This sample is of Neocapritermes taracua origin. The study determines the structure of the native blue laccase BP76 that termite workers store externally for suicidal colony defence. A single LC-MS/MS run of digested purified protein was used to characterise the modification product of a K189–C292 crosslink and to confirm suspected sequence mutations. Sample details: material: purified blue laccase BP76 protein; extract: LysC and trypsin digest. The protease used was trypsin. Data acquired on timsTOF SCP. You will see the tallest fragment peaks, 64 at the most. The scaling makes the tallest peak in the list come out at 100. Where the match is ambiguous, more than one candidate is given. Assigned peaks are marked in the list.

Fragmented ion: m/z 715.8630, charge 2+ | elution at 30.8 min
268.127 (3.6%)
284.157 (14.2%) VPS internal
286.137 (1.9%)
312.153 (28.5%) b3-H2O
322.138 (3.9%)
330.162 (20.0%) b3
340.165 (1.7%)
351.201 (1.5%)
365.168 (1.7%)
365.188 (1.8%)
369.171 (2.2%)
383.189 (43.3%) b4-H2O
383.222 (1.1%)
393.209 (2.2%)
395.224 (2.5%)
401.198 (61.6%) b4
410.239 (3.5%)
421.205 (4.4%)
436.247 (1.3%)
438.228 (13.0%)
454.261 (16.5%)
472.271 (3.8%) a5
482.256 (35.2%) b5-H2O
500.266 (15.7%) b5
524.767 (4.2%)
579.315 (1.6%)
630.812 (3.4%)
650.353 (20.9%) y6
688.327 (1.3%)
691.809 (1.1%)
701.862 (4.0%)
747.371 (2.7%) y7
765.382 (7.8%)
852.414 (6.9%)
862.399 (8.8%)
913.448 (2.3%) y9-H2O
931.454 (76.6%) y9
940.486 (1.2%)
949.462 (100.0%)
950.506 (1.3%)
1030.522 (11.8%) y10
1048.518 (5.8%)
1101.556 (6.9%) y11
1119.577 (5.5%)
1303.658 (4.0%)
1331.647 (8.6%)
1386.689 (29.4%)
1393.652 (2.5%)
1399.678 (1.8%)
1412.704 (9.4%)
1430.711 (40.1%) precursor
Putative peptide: DTIAVPSN(-nh3)GYAAIR (prob. 0.40)
Precursor neutral mass: 1429.711 Da